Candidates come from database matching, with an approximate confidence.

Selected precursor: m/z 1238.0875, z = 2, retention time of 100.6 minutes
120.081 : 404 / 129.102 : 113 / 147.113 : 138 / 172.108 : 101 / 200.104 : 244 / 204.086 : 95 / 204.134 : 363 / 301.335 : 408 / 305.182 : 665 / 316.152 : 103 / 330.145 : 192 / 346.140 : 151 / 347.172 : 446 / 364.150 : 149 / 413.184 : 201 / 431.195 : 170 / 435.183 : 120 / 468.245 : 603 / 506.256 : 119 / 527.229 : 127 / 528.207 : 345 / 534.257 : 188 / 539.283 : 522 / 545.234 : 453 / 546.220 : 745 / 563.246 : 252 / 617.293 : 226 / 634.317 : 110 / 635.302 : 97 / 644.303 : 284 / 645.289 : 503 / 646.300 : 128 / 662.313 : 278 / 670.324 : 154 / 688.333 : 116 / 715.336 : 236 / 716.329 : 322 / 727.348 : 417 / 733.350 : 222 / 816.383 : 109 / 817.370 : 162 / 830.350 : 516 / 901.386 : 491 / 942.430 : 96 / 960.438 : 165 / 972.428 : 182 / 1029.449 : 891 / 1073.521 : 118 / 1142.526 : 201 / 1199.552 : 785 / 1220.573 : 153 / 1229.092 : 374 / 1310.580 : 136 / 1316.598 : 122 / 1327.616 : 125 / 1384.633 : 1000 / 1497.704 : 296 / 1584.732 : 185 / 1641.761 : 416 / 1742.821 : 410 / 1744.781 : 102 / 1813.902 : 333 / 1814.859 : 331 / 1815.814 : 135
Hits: {"QAFTDVATGSLGQGLGAACGMAYTGK": "near certain"}
Modified residues: none
Elemental formula: C105H167N29O36S2
Intensity explained: 82%
Backbone bonds with an ion: 23 of 25
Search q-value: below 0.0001
Protein: Transketolase (Tkt, P40142)
Marked peaks:
mz,ion
120.081,imm F
129.102,y1-H2O
147.113,y1
172.108,a2
200.104,b2
204.134,y2
305.182,y3
316.152,TDV internal
330.145,b3-NH3
346.140,FTD-H2O internal
347.172,b3
364.150,FTD internal
431.195,b4-NH3
468.245,y4
539.283,y5
545.234,b5-H2O
546.220,b5-NH3
563.246,b5
634.317,a6
644.303,b6-H2O
645.289,b6-NH3
662.313,b6
670.324,y6
715.336,b7-H2O
716.329,b7-NH3
727.348,y7
733.350,b7
816.383,b8-H2O
817.370,b8-NH3
830.350,y8
901.386,y9
960.438,b10-H2O
972.428,y10
1029.449,y11
1073.521,b11-H2O
1142.526,y12
1199.552,y13
1229.092,precursor-H2O²⁺
1310.580,y14-NH3
1316.598,b14-NH3
1327.616,y14
1384.633,y15
1497.704,y16
1584.732,y17
1641.761,y18
1742.821,y19

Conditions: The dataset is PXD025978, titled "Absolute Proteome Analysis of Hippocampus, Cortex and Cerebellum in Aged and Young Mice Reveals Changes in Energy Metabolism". Sample origin: Mus musculus. The peptides result from digestion with trypsin. Fragment spectra were generated by HCD and measured on Q Exactive HF.